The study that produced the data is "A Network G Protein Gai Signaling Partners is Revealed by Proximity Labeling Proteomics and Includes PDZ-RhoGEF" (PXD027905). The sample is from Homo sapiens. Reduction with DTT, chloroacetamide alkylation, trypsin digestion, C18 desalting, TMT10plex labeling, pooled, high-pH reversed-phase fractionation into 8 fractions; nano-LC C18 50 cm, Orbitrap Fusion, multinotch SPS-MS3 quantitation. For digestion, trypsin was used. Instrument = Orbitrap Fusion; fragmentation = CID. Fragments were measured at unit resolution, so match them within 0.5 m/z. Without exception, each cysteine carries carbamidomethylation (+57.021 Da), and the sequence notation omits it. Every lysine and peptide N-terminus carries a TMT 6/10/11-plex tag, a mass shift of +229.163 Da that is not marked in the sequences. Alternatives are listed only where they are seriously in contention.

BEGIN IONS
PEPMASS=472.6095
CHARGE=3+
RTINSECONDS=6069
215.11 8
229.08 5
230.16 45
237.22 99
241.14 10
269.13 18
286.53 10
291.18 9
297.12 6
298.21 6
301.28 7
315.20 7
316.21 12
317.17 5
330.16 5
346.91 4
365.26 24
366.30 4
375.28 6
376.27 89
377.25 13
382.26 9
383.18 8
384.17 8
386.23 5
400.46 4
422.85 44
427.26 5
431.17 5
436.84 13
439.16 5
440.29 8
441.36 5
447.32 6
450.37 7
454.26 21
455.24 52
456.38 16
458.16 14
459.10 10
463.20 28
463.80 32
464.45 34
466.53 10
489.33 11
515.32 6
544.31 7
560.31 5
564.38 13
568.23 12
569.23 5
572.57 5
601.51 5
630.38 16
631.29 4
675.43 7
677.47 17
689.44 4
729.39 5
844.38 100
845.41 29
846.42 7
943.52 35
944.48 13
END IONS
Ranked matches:
  VEGDVDVPK | 55%
  GEVDVDVPK | 40%
Observed mass: 1414.807 Da
Interpreted peaks for the leading candidate: 844.38 (b6+), 237.22 (y2++), 376.27 (y1+), 455.24 (y2-H2O+), 422.85 (b6++), 943.52 (b7+), 845.41 (b6+ iso1), 463.20 (b7-H2O++), 365.26 (b5++), 630.38 (b4+), 456.38 (y2-H2O+ iso1), 458.16 (b2+), 377.25 (y1+ iso1), 944.48 (b7+ iso1), 440.29 (b2-H2O+), 301.28 (a1+), 544.31 (y8++), 515.32 (b3+), 729.39 (b5+), 631.29 (b4+ iso1)